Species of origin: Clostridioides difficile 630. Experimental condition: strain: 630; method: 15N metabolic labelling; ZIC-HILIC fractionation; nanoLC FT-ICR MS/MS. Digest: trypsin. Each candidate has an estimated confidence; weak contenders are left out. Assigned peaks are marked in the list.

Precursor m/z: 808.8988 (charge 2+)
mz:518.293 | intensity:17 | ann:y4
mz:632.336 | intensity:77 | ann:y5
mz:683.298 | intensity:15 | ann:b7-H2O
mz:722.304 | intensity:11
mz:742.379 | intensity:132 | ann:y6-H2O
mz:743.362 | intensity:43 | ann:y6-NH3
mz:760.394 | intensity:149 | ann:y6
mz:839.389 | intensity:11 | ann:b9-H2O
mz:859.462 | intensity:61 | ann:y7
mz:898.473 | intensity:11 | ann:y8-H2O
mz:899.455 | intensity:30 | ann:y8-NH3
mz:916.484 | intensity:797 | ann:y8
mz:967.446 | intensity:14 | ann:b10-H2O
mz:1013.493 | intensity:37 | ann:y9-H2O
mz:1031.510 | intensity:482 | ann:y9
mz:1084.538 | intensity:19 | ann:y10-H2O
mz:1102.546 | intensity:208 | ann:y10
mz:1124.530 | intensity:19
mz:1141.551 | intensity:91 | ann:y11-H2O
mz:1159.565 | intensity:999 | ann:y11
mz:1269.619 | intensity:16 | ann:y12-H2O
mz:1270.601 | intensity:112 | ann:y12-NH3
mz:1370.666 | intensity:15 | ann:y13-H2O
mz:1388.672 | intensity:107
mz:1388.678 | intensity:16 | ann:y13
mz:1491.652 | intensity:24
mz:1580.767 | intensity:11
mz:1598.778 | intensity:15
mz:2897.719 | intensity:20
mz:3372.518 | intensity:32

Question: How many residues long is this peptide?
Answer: 15 residues long.

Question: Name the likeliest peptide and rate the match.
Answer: VETQGADGVQNELTR - 0.99

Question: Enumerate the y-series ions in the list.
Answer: y4, y5, y6, y7, y8, y9, y10, y11 and y13.

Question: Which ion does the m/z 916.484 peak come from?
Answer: That peak, m/z 916.484, is y8: the last 8 residues (GVQNELTR), charge 1+.

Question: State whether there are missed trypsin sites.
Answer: No missed cleavages.

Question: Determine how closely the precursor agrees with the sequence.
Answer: The m/z should be 808.8974 in theory, so the error is +1.8 ppm.